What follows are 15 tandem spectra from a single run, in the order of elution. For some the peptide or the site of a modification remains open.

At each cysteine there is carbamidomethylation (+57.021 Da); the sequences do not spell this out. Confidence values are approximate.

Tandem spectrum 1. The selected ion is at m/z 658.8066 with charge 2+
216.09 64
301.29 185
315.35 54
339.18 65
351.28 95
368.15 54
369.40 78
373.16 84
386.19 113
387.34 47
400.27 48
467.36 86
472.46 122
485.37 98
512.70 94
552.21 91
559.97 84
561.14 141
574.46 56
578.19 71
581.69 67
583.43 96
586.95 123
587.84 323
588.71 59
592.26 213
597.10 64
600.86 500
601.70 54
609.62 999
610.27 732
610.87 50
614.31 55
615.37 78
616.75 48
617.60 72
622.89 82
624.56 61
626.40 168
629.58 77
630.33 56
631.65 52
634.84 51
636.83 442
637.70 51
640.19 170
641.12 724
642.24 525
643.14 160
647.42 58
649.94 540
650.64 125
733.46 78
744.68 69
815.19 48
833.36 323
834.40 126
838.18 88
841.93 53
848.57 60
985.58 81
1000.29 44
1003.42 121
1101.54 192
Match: SKTS[+79.9663]PVASGSTSK
Certainty: 75%
Lower-ranked matches: SKT[+79.9663]SPVASGSTSK [5%]
Peak assignments, taking the likeliest candidate:
216.09 64 ?
301.29 185 ?
315.35 54 ?
339.18 65 ?
351.28 95 ?
368.15 54 ?
369.40 78 ?
373.16 84 ?
386.19 113 b4-98
387.34 47 ?
400.27 48 ?
467.36 86 ?
472.46 122 ?
485.37 98 ?
512.70 94 ?
552.21 91 ?
559.97 84 ?
561.14 141 ?
574.46 56 ?
578.19 71 ?
581.69 67 ?
583.43 96 ?
586.95 123 ?
587.84 323 ?
588.71 59 ?
592.26 213 ?
597.10 64 ?
600.86 500 ?
601.70 54 ?
609.62 999 precursor-98^2
610.27 732 ?
610.87 50 ?
614.31 55 ?
615.37 78 y12^2
616.75 48 ?
617.60 72 ?
622.89 82 ?
624.56 61 ?
626.40 168 ?
629.58 77 ?
630.33 56 ?
631.65 52 ?
634.84 51 ?
636.83 442 ?
637.70 51 ?
640.19 170 ?
641.12 724 ?
642.24 525 ?
643.14 160 ?
647.42 58 ?
649.94 540 precursor-18^2
650.64 125 precursor-17^2
733.46 78 b7-18
744.68 69 ?
815.19 48 ?
833.36 323 y9
834.40 126 y9 isotope
838.18 88 b8
841.93 53 ?
848.57 60 ?
985.58 81 b11-98
1000.29 44 y10
1003.42 121 y11-98
1101.54 192 y11

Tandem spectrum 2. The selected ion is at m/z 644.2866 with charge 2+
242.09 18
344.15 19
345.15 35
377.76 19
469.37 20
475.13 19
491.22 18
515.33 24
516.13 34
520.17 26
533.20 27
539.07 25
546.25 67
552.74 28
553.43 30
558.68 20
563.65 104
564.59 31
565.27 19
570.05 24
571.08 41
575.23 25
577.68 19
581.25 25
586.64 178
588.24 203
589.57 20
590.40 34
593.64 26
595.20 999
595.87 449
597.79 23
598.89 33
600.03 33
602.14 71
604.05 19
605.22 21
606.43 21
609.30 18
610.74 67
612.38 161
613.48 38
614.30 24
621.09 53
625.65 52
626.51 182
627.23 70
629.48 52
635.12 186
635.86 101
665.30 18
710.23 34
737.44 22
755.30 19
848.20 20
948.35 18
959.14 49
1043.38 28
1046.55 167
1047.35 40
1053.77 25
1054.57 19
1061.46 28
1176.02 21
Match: LKSGM[+15.9949]S[+79.9663]PEQSK
Certainty: 99%
Lower-ranked matches: none
PTMs: oxidation on M5 and phosphorylation on S6; Monoisotopic mass: 1286.5578 Da; Precursor mass error: +0.7 ppm; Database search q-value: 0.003
Peak assignments:
242.09 18 ?
344.15 19 ?
345.15 35 y3-17
377.76 19 ?
469.37 20 ?
475.13 19 ?
491.22 18 y4
515.33 24 ?
516.13 34 b5-17
520.17 26 ?
533.20 27 b5
539.07 25 ?
546.25 67 ?
552.74 28 ?
553.43 30 ?
558.68 20 ?
563.65 104 ?
564.59 31 ?
565.27 19 ?
570.05 24 ?
571.08 41 ?
575.23 25 ?
577.68 19 ?
581.25 25 ?
586.64 178 ?
588.24 203 y5
589.57 20 ?
590.40 34 ?
593.64 26 ?
595.20 999 precursor-98^2
595.87 449 ?
597.79 23 ?
598.89 33 ?
600.03 33 ?
602.14 71 b6-98
604.05 19 ?
605.22 21 ?
606.43 21 ?
609.30 18 ?
610.74 67 ?
612.38 161 ?
613.48 38 ?
614.30 24 ?
621.09 53 ?
625.65 52 ?
626.51 182 ?
627.23 70 ?
629.48 52 ?
635.12 186 precursor-18^2
635.86 101 ?
665.30 18 ?
710.23 34 ?
737.44 22 ?
755.30 19 ?
848.20 20 ?
948.35 18 y9-98
959.14 49 ?
1043.38 28 b10-98
1046.55 167 y9
1047.35 40 y9 isotope
1053.77 25 ?
1054.57 19 ?
1061.46 28 ?
1176.02 21 ?

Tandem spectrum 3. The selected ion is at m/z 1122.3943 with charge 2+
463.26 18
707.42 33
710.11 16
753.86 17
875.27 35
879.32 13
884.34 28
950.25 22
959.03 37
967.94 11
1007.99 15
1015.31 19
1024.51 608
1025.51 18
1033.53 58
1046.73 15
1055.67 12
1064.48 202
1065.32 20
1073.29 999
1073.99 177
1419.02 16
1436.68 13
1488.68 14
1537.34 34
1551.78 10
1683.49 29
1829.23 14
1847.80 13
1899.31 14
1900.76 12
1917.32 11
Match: TKS[+79.9663]DES[+79.9663]GEEKNGDEDCQR
Certainty: 70%
Lower-ranked matches: T[+79.9663]KSDES[+79.9663]GEEKNGDEDCQR [15%]; T[+79.9663]KS[+79.9663]DESGEEKNGDEDCQR [5%]
Peak assignments, taking the likeliest candidate:
463.26 18 y3
707.42 33 y5
710.11 16 ?
753.86 17 ?
875.27 35 y15-98^2
879.32 13 y7
884.34 28 ?
950.25 22 ?
959.03 37 y16-98^2
967.94 11 ?
1007.99 15 ?
1015.31 19 ?
1024.51 608 ?
1025.51 18 ?
1033.53 58 ?
1046.73 15 ?
1055.67 12 ?
1064.48 202 ?
1065.32 20 ?
1073.29 999 precursor-98^2
1073.99 177 ?
1419.02 16 ?
1436.68 13 ?
1488.68 14 ?
1537.34 34 b13
1551.78 10 ?
1683.49 29 b15-98
1829.23 14 ?
1847.80 13 ?
1899.31 14 ?
1900.76 12 ?
1917.32 11 ?

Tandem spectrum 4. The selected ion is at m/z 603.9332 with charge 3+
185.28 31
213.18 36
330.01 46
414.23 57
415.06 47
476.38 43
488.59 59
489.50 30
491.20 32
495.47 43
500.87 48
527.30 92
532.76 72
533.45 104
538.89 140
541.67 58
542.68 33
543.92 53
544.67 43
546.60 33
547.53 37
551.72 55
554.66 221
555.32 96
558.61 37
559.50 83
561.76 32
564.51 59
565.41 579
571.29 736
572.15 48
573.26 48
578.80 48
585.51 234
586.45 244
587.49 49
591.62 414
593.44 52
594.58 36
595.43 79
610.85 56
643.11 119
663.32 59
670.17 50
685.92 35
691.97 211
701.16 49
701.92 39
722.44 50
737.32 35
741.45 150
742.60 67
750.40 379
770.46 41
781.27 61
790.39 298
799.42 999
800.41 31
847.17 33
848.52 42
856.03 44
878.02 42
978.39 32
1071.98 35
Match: VLGGTGSGGKS[+79.9663]SAGSGS[+79.9663]KR
Certainty: 40%
Lower-ranked matches: VLGGTGSGGKSS[+79.9663]AGSGS[+79.9663]KR [15%]; VLGGTGSGGKSSAGS[+79.9663]GS[+79.9663]KR [10%]; VLGGTGSGGKS[+79.9663]SAGS[+79.9663]GSKR [10%]
Peak assignments, taking the likeliest candidate:
185.28 31 ?
213.18 36 b2
330.01 46 ?
414.23 57 ?
415.06 47 ?
476.38 43 ?
488.59 59 ?
489.50 30 ?
491.20 32 b11^2
495.47 43 ?
500.87 48 ?
527.30 92 y4
532.76 72 ?
533.45 104 y17^3
538.89 140 ?
541.67 58 ?
542.68 33 ?
543.92 53 ?
544.67 43 ?
546.60 33 ?
547.53 37 ?
551.72 55 ?
554.66 221 ?
555.32 96 b7-17
558.61 37 ?
559.50 83 ?
561.76 32 ?
564.51 59 ?
565.41 579 ?
571.29 736 precursor-98^3
572.15 48 ?
573.26 48 ?
578.80 48 ?
585.51 234 ?
586.45 244 ?
587.49 49 ?
591.62 414 y11^2
593.44 52 b15-98^2
594.58 36 ?
595.43 79 ?
610.85 56 ?
643.11 119 y14-98^2
663.32 59 y13^2
670.17 50 ?
685.92 35 ?
691.97 211 y14^2
701.16 49 ?
701.92 39 ?
722.44 50 ?
737.32 35 ?
741.45 150 ?
742.60 67 ?
750.40 379 y17-98^2
770.46 41 ?
781.27 61 ?
790.39 298 y17-18^2
799.42 999 y17^2
800.41 31 ?
847.17 33 ?
848.52 42 ?
856.03 44 y18^2
878.02 42 ?
978.39 32 ?
1071.98 35 ?

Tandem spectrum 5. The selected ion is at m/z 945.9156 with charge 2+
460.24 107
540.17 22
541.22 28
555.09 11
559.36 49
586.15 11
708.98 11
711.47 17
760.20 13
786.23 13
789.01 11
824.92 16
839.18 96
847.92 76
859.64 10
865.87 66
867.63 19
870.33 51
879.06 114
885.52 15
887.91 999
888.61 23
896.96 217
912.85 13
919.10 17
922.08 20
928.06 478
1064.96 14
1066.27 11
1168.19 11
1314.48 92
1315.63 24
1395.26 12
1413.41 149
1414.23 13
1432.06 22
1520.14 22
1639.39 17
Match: ENKS[+79.9663]NATT[+79.9663]PTKVPESK
Certainty: 75%
Lower-ranked matches: ENKSNAT[+79.9663]T[+79.9663]PTKVPESK [5%]
Peak assignments, taking the likeliest candidate:
460.24 107 y4
540.17 22 ?
541.22 28 y5-18
555.09 11 ?
559.36 49 y5
586.15 11 ?
708.98 11 ?
711.47 17 ?
760.20 13 ?
786.23 13 ?
789.01 11 ?
824.92 16 ?
839.18 96 ?
847.92 76 ?
859.64 10 ?
865.87 66 ?
867.63 19 ?
870.33 51 ?
879.06 114 ?
885.52 15 ?
887.91 999 ?
888.61 23 ?
896.96 217 precursor-98^2
912.85 13 ?
919.10 17 ?
922.08 20 ?
928.06 478 ?
1064.96 14 ?
1066.27 11 ?
1168.19 11 ?
1314.48 92 b11-18
1315.63 24 ?
1395.26 12 ?
1413.41 149 b12-18
1414.23 13 b12-18 isotope
1432.06 22 ?
1520.14 22 ?
1639.39 17 ?

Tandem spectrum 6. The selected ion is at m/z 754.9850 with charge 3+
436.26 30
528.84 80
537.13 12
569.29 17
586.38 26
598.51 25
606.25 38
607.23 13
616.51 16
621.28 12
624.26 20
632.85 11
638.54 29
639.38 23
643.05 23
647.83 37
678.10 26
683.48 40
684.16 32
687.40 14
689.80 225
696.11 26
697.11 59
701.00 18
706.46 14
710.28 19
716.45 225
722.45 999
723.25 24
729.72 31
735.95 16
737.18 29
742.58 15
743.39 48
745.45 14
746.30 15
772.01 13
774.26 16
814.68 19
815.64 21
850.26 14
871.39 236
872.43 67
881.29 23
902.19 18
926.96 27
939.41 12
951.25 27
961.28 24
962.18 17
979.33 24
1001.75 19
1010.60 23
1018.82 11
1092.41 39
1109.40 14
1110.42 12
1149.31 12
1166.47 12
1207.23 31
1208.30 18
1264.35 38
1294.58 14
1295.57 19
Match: SRS[+79.9663]GS[+79.9663]SQELDGKPSASPQER
Certainty: 45%
Lower-ranked matches: S[+79.9663]RSGS[+79.9663]SQELDGKPSASPQER [20%]; S[+79.9663]RS[+79.9663]GSSQELDGKPSASPQER [10%]; SRS[+79.9663]GSS[+79.9663]QELDGKPSASPQER [10%]
Peak assignments, taking the likeliest candidate:
436.26 30 y8^2
528.84 80 y10^2
537.13 12 ?
569.29 17 ?
586.38 26 y11^2
598.51 25 ?
606.25 38 ?
607.23 13 ?
616.51 16 ?
621.28 12 ?
624.26 20 ?
632.85 11 ?
638.54 29 ?
639.38 23 ?
643.05 23 y12^2
647.83 37 b12-98^2
678.10 26 ?
683.48 40 ?
684.16 32 ?
687.40 14 ?
689.80 225 ?
696.11 26 b13-98^2
697.11 59 ?
701.00 18 ?
706.46 14 ?
710.28 19 ?
716.45 225 ?
722.45 999 precursor-98^3
723.25 24 ?
729.72 31 ?
735.95 16 ?
737.18 29 ?
742.58 15 ?
743.39 48 ?
745.45 14 ?
746.30 15 ?
772.01 13 ?
774.26 16 ?
814.68 19 ?
815.64 21 ?
850.26 14 ?
871.39 236 y8
872.43 67 y8 isotope
881.29 23 b8-98
902.19 18 ?
926.96 27 y17^2
939.41 12 ?
951.25 27 ?
961.28 24 ?
962.18 17 ?
979.33 24 b8
1001.75 19 ?
1010.60 23 y18^2
1018.82 11 ?
1092.41 39 b9
1109.40 14 b10-98
1110.42 12 b10-98 isotope
1149.31 12 ?
1166.47 12 ?
1207.23 31 b10
1208.30 18 b10 isotope
1264.35 38 b11
1294.58 14 ?
1295.57 19 ?

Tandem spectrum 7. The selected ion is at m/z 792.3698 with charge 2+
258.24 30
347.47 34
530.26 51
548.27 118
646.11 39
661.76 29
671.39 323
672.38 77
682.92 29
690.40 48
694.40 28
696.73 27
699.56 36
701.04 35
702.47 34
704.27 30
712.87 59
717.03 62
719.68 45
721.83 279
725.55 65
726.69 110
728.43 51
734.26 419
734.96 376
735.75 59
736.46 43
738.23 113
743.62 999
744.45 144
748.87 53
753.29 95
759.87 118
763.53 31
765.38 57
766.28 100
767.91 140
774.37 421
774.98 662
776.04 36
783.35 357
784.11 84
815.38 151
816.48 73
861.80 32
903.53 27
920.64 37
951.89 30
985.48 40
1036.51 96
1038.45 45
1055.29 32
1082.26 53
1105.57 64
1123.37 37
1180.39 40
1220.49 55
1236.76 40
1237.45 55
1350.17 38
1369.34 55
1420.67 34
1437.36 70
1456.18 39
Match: KSSTGSPTS[+79.9663]PINAEK
Certainty: 90%
Lower-ranked matches: KSSTGSPT[+79.9663]SPINAEK [10%]
PTMs: phosphorylation on S9; Monoisotopic mass: 1582.7240 Da; Precursor mass error: +0.7 ppm; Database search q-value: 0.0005
Peak assignments, taking the likeliest candidate:
258.24 30 y2-18
347.47 34 ?
530.26 51 b6-18
548.27 118 b6
646.11 39 ?
661.76 29 ?
671.39 323 y6
672.38 77 y6 isotope
682.92 29 ?
690.40 48 ?
694.40 28 ?
696.73 27 ?
699.56 36 ?
701.04 35 ?
702.47 34 ?
704.27 30 ?
712.87 59 ?
717.03 62 ?
719.68 45 ?
721.83 279 ?
725.55 65 ?
726.69 110 ?
728.43 51 ?
734.26 419 ?
734.96 376 ?
735.75 59 ?
736.46 43 ?
738.23 113 ?
743.62 999 precursor-98^2
744.45 144 ?
748.87 53 ?
753.29 95 ?
759.87 118 ?
763.53 31 ?
765.38 57 ?
766.28 100 ?
767.91 140 ?
774.37 421 ?
774.98 662 ?
776.04 36 ?
783.35 357 precursor-18^2
784.11 84 ?
815.38 151 b9-98
816.48 73 b9-98 isotope
861.80 32 ?
903.53 27 ?
920.64 37 ?
951.89 30 ?
985.48 40 ?
1036.51 96 y9
1038.45 45 ?
1055.29 32 ?
1082.26 53 ?
1105.57 64 ?
1123.37 37 ?
1180.39 40 y11
1220.49 55 b12-17
1236.76 40 ?
1237.45 55 b12
1350.17 38 ?
1369.34 55 ?
1420.67 34 b14-17
1437.36 70 ?
1456.18 39 ?

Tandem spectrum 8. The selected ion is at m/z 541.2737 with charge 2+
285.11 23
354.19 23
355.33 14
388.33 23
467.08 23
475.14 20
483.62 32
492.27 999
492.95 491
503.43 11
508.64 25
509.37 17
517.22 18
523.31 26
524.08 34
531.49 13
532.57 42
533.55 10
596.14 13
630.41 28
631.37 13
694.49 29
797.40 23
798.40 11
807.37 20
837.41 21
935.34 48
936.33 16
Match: RQS[+79.9663]LELQK
Certainty: 98%
Lower-ranked matches: none
PTMs: phosphorylation on S3; Monoisotopic mass: 1080.5329 Da; Precursor mass error: -0.0 ppm; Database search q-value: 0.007
Peak assignments:
285.11 23 b2
354.19 23 b3-98
355.33 14 ?
388.33 23 y3
467.08 23 b4-98
475.14 20 ?
483.62 32 ?
492.27 999 precursor-98^2
492.95 491 ?
503.43 11 ?
508.64 25 ?
509.37 17 ?
517.22 18 ?
523.31 26 ?
524.08 34 ?
531.49 13 ?
532.57 42 ?
533.55 10 ?
596.14 13 ?
630.41 28 y5
631.37 13 y5 isotope
694.49 29 b5
797.40 23 y6
798.40 11 y6 isotope
807.37 20 b6
837.41 21 b7-98
935.34 48 b7
936.33 16 b7 isotope

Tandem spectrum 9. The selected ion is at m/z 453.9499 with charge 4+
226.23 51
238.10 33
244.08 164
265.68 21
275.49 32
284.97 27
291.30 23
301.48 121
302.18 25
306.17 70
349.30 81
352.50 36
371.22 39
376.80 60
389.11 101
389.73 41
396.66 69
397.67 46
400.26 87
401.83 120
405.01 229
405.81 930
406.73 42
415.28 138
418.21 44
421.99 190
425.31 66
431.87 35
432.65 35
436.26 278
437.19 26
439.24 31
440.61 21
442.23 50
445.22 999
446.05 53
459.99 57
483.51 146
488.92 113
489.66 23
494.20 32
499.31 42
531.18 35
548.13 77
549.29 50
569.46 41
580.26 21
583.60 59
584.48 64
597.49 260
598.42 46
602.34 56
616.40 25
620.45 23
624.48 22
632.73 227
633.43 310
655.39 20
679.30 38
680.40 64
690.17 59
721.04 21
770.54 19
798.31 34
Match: NHS[+79.9663]GSRT[+79.9663]PPVALSSSR
Certainty: 40%
Lower-ranked matches: NHS[+79.9663]GS[+79.9663]RTPPVALSSSR [35%]; NHSGS[+79.9663]RT[+79.9663]PPVALSSSR [20%]
Peak assignments, taking the likeliest candidate:
226.23 51 ?
238.10 33 ?
244.08 164 y2-18
265.68 21 ?
275.49 32 ?
284.97 27 ?
291.30 23 ?
301.48 121 ?
302.18 25 ?
306.17 70 ?
349.30 81 y3
352.50 36 ?
371.22 39 ?
376.80 60 ?
389.11 101 ?
389.73 41 ?
396.66 69 ?
397.67 46 ?
400.26 87 ?
401.83 120 b7-98^2
405.01 229 ?
405.81 930 ?
406.73 42 ?
415.28 138 ?
418.21 44 ?
421.99 190 ?
425.31 66 ?
431.87 35 ?
432.65 35 ?
436.26 278 y4
437.19 26 y4 isotope
439.24 31 ?
440.61 21 ?
442.23 50 ?
445.22 999 ?
446.05 53 ?
459.99 57 ?
483.51 146 ?
488.92 113 b13^3 or y14-98^3
489.66 23 ?
494.20 32 ?
499.31 42 ?
531.18 35 ?
548.13 77 ?
549.29 50 ?
569.46 41 ?
580.26 21 ?
583.60 59 ?
584.48 64 ?
597.49 260 b10^2
598.42 46 ?
602.34 56 ?
616.40 25 ?
620.45 23 ?
624.48 22 ?
632.73 227 b11^2
633.43 310 ?
655.39 20 ?
679.30 38 ?
680.40 64 ?
690.17 59 ?
721.04 21 ?
770.54 19 ?
798.31 34 ?

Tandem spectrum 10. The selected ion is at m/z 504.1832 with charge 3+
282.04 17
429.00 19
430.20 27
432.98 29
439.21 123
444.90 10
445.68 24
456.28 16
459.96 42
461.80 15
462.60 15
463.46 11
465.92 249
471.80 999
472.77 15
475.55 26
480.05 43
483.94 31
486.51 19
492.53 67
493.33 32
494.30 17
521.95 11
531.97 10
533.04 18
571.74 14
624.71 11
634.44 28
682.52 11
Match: no confident match

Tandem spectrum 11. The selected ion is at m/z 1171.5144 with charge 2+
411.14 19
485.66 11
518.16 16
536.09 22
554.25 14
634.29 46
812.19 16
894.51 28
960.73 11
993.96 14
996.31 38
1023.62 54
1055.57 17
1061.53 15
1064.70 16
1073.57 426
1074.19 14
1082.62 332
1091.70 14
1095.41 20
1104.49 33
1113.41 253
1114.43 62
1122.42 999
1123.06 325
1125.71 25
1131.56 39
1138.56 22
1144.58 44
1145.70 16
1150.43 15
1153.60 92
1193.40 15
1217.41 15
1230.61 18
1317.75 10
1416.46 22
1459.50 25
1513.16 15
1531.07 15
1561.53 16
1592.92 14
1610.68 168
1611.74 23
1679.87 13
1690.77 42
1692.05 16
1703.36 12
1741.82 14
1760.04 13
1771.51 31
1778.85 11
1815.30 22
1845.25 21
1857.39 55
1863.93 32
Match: RQS[+79.9663]IS[+79.9663]PPYKEPSAYQSSTR
Certainty: 70%
Lower-ranked matches: RQSIS[+79.9663]PPY[+79.9663]KEPSAYQSSTR [15%]
Peak assignments, taking the likeliest candidate:
411.14 19 ?
485.66 11 ?
518.16 16 ?
536.09 22 ?
554.25 14 ?
634.29 46 b5-98
812.19 16 ?
894.51 28 ?
960.73 11 ?
993.96 14 ?
996.31 38 y9
1023.62 54 ?
1055.57 17 ?
1061.53 15 ?
1064.70 16 ?
1073.57 426 ?
1074.19 14 ?
1082.62 332 ?
1091.70 14 ?
1095.41 20 ?
1104.49 33 ?
1113.41 253 ?
1114.43 62 ?
1122.42 999 precursor-98^2
1123.06 325 ?
1125.71 25 ?
1131.56 39 ?
1138.56 22 ?
1144.58 44 ?
1145.70 16 ?
1150.43 15 ?
1153.60 92 ?
1193.40 15 ?
1217.41 15 b9
1230.61 18 ?
1317.75 10 ?
1416.46 22 y12
1459.50 25 ?
1513.16 15 ?
1531.07 15 ?
1561.53 16 ?
1592.92 14 ?
1610.68 168 y14
1611.74 23 y14 isotope
1679.87 13 ?
1690.77 42 ?
1692.05 16 ?
1703.36 12 ?
1741.82 14 ?
1760.04 13 ?
1771.51 31 ?
1778.85 11 ?
1815.30 22 ?
1845.25 21 ?
1857.39 55 ?
1863.93 32 ?

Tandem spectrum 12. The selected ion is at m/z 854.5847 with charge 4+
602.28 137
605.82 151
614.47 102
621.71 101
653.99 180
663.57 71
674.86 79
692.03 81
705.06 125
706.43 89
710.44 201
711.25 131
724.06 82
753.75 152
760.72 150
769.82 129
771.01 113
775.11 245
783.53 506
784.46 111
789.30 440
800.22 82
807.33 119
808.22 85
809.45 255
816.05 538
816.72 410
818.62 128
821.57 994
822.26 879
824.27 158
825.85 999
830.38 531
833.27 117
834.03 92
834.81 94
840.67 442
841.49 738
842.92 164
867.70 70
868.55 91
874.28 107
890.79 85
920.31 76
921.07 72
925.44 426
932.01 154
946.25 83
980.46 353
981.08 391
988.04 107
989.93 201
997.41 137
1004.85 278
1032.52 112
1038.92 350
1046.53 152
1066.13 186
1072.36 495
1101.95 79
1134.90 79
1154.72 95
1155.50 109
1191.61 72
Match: SNTTCDGDKESEIEDVET[+79.9663]DSGNS[+79.9663]PEDLRR
Certainty: 60%
Lower-ranked matches: SNTTCDGDKESEIEDVETDS[+79.9663]GNS[+79.9663]PEDLRR [15%]; SNTTCDGDKESEIEDVET[+79.9663]DS[+79.9663]GNSPEDLRR [15%]
Peak assignments, taking the likeliest candidate:
602.28 137 ?
605.82 151 ?
614.47 102 ?
621.71 101 ?
653.99 180 ?
663.57 71 y11^2
674.86 79 ?
692.03 81 ?
705.06 125 ?
706.43 89 ?
710.44 201 ?
711.25 131 ?
724.06 82 ?
753.75 152 ?
760.72 150 ?
769.82 129 ?
771.01 113 ?
775.11 245 ?
783.53 506 ?
784.46 111 ?
789.30 440 ?
800.22 82 ?
807.33 119 ?
808.22 85 ?
809.45 255 ?
816.05 538 ?
816.72 410 ?
818.62 128 ?
821.57 994 ?
822.26 879 ?
824.27 158 ?
825.85 999 ?
830.38 531 precursor-98^4
833.27 117 ?
834.03 92 ?
834.81 94 ?
840.67 442 ?
841.49 738 b15^2
842.92 164 ?
867.70 70 y14^2
868.55 91 ?
874.28 107 ?
890.79 85 b16^2
920.31 76 ?
921.07 72 ?
925.44 426 y15^2
932.01 154 ?
946.25 83 ?
980.46 353 ?
981.08 391 ?
988.04 107 ?
989.93 201 y16^2
997.41 137 ?
1004.85 278 ?
1032.52 112 ?
1038.92 350 ?
1046.53 152 ?
1066.13 186 ?
1072.36 495 y27^3
1101.95 79 y18-18^2
1134.90 79 ?
1154.72 95 y19^2
1155.50 109 ?
1191.61 72 ?

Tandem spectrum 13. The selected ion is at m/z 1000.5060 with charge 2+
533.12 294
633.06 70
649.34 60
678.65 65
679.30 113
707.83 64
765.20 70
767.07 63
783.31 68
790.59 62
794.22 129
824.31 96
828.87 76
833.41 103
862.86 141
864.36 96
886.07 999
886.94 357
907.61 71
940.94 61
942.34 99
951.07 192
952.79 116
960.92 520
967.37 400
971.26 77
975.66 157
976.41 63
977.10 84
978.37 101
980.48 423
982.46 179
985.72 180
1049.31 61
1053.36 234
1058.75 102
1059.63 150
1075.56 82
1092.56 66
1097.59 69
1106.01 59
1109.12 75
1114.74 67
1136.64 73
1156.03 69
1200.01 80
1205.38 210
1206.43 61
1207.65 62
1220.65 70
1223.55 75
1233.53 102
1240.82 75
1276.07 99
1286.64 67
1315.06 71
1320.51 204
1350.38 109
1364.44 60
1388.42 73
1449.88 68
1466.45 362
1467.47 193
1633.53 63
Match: VVQATKS[+79.9663]PASSPHPTTRR
Certainty: 15%
Lower-ranked matches: VVQATKSPASS[+79.9663]PHPTTRR [10%]
Peak assignments, taking the likeliest candidate:
533.12 294 y4
633.06 70 ?
649.34 60 ?
678.65 65 ?
679.30 113 ?
707.83 64 ?
765.20 70 ?
767.07 63 y6
783.31 68 ?
790.59 62 ?
794.22 129 b7
824.31 96 ?
828.87 76 ?
833.41 103 ?
862.86 141 ?
864.36 96 y7 or b9-98
886.07 999 ?
886.94 357 ?
907.61 71 ?
940.94 61 ?
942.34 99 ?
951.07 192 ?
952.79 116 ?
960.92 520 ?
967.37 400 ?
971.26 77 ?
975.66 157 ?
976.41 63 ?
977.10 84 ?
978.37 101 ?
980.48 423 ?
982.46 179 ?
985.72 180 ?
1049.31 61 b10
1053.36 234 ?
1058.75 102 ?
1059.63 150 ?
1075.56 82 ?
1092.56 66 ?
1097.59 69 ?
1106.01 59 ?
1109.12 75 ?
1114.74 67 ?
1136.64 73 ?
1156.03 69 ?
1200.01 80 ?
1205.38 210 a12
1206.43 61 ?
1207.65 62 ?
1220.65 70 ?
1223.55 75 ?
1233.53 102 b12
1240.82 75 ?
1276.07 99 ?
1286.64 67 ?
1315.06 71 ?
1320.51 204 ?
1350.38 109 ?
1364.44 60 ?
1388.42 73 ?
1449.88 68 ?
1466.45 362 ?
1467.47 193 ?
1633.53 63 ?

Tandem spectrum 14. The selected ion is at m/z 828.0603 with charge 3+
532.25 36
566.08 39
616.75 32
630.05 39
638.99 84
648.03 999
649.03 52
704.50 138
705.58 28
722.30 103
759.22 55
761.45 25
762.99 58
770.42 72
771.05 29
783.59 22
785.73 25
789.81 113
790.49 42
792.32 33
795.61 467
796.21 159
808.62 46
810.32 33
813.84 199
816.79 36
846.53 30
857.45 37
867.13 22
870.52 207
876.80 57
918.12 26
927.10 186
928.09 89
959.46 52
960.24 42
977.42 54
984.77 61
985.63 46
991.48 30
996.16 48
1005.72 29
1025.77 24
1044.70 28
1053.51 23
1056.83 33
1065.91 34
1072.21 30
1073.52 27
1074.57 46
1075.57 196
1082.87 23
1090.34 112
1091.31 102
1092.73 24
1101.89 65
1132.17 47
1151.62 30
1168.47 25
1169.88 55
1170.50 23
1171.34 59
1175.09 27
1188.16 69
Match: GYLT[+79.9663]DLNSMIPTHGGDINDIKK
Certainty: 98%
Lower-ranked matches: none
PTMs: phosphorylation on T4; Monoisotopic mass: 2481.1611 Da; Precursor mass error: -0.8 ppm
Peak assignments:
532.25 36 b5-98
566.08 39 ?
616.75 32 ?
630.05 39 b5
638.99 84 y12-18^2
648.03 999 y12^2
649.03 52 ?
704.50 138 y13^2
705.58 28 ?
722.30 103 y20-98^3
759.22 55 b7-98
761.45 25 ?
762.99 58 ?
770.42 72 ?
771.05 29 ?
783.59 22 ?
785.73 25 ?
789.81 113 ?
790.49 42 ?
792.32 33 ?
795.61 467 precursor-98^3
796.21 159 ?
808.62 46 ?
810.32 33 ?
813.84 199 y15^2
816.79 36 ?
846.53 30 ?
857.45 37 ?
867.13 22 ?
870.52 207 y16^2
876.80 57 ?
918.12 26 ?
927.10 186 y17^2
928.09 89 ?
959.46 52 y9
960.24 42 ?
977.42 54 b9-98
984.77 61 ?
985.63 46 ?
991.48 30 ?
996.16 48 ?
1005.72 29 ?
1025.77 24 ?
1044.70 28 ?
1053.51 23 ?
1056.83 33 ?
1065.91 34 ?
1072.21 30 ?
1073.52 27 ?
1074.57 46 ?
1075.57 196 ?
1082.87 23 ?
1090.34 112 b10-98
1091.31 102 ?
1092.73 24 ?
1101.89 65 ?
1132.17 47 ?
1151.62 30 ?
1168.47 25 ?
1169.88 55 ?
1170.50 23 ?
1171.34 59 ?
1175.09 27 ?
1188.16 69 ?

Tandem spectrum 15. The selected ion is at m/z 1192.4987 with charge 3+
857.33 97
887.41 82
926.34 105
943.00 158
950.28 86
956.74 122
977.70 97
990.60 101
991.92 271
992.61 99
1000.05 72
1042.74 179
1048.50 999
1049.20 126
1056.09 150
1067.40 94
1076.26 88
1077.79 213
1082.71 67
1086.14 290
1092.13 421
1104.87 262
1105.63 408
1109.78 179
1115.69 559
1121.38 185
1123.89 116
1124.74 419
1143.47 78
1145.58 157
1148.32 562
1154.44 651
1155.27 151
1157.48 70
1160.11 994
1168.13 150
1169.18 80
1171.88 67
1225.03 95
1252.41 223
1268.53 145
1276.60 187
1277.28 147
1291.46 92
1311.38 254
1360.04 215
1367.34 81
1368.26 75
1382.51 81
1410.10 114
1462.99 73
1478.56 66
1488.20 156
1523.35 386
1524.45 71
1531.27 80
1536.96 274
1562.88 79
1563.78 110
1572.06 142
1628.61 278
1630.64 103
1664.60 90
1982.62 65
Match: unidentified

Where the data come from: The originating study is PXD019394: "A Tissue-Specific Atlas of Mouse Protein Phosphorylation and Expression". Source species: Mus musculus. The sample: run type: fraction series; material: testis; extract: phosphopeptides, SCX-IMAC enrichment; fraction: 10. Enzyme used for proteolysis: trypsin. Instrument: LTQ Orbitrap (fragmentation by CID). Low-resolution MS/MS; allow 0.5 m/z on fragment masses.